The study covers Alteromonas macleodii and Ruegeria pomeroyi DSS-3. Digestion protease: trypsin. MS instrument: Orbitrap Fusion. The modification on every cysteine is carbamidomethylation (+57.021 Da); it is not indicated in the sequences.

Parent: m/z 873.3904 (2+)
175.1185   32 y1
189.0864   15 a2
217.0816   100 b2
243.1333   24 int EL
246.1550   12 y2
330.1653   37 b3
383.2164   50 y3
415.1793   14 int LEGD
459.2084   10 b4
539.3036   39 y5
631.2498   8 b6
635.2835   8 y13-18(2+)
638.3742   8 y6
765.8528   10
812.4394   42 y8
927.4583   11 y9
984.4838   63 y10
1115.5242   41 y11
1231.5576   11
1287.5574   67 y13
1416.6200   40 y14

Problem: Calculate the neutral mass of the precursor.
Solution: In daltons, 1744.766, from (m/z − 1.00728) × 2.

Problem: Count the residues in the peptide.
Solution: 17 residues long.

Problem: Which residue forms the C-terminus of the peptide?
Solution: Arginine (R).

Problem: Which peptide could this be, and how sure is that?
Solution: SELEGDMGDSSVGVHAR
Est. probability: 99%

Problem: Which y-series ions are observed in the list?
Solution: y1, y2, y3, y5, y6, y8, y9, y10, y11, y13 and y14.

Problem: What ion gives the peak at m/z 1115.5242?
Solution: m/z 1115.5242 is y11: the last 11 residues (MGDSSVGVHAR), charge 1+.